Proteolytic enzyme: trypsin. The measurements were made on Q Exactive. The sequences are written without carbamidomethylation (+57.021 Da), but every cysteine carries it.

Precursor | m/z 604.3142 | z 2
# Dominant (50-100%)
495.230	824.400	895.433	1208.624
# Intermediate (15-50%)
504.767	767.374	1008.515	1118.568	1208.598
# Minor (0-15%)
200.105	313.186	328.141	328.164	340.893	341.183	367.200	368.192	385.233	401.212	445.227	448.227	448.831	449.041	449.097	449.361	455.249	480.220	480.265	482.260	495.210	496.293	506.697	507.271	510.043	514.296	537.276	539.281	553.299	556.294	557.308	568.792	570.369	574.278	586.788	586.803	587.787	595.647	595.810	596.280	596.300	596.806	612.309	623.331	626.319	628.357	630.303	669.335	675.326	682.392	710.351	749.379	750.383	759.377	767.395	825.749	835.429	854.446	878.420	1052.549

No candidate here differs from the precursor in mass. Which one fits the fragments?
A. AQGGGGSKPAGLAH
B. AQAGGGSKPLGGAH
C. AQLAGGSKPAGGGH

Pick C, AQLAGGSKPAGGGH.

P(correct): 99%
Marked peaks:
mz,ion
824.400,y10+
895.433,y11+
495.230,y6+
1008.515,y12+
767.374,y9+
1118.568,y13-H2O+
504.767,y12++
595.810,precursor-NH3++
480.265,b6-H2O+
623.331,y7+
448.227,y11++
878.420,y11-NH3+
367.200,b4-NH3+
200.105,b2+
313.186,b3+
710.351,y8+
568.792,y13++
1052.549,b13+
749.379,y9-H2O+